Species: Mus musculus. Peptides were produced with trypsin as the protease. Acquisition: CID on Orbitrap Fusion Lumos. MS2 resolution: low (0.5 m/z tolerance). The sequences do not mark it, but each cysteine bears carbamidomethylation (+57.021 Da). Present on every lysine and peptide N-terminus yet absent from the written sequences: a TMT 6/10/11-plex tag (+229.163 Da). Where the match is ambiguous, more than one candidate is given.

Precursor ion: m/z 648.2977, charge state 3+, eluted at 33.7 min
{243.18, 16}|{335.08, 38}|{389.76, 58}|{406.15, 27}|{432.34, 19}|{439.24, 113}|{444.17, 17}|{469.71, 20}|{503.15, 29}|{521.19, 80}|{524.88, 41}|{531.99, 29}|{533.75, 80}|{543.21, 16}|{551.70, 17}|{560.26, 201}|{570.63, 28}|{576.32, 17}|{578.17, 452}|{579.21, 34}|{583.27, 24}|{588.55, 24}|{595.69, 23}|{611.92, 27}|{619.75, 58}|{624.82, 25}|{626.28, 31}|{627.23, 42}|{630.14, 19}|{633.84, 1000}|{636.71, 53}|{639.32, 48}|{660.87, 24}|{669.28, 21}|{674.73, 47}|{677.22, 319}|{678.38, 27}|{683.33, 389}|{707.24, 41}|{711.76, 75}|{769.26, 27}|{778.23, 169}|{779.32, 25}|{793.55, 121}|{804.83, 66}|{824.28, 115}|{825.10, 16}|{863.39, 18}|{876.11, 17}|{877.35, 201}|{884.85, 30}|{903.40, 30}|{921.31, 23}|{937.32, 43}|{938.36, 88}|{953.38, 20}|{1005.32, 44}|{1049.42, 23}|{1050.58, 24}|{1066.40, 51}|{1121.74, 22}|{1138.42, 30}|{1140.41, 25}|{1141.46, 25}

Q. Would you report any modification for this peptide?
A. Negative.

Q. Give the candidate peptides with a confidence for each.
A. CADMAVQNFVGDACR
Confidence in the match: 0.99

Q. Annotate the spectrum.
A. 335.08 y2; 406.15 y3; 439.24 b6++; 469.71 y8++; 521.19 y4; 533.75 y9++; 560.26 b8++; 578.17 y5; 579.21 y5 13C; 583.27 y10++; 633.84 b9++; 677.22 y6; 678.38 y6 13C; 683.33 b10++; 707.24 b4; 711.76 b11++; 778.23 b5; 779.32 b5 13C; 804.83 b13++; 824.28 y7; 825.10 y7 13C; 877.35 b6; 884.85 b14++; 921.31 y8-NH3; 938.36 y8; 1005.32 b7; 1049.42 y9-NH3; 1066.40 y9

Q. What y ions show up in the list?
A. y2, y3, y4, y5, y6, y7, y8, y9 and y10.

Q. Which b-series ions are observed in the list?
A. b4, b5, b6, b7, b8, b9, b10, b11, b13 and b14.

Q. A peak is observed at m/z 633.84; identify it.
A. m/z 633.84 is due to b9++, that is, the first 9 residues (CADMAVQNF), charge 2+.

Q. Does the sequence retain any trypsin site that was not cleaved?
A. No.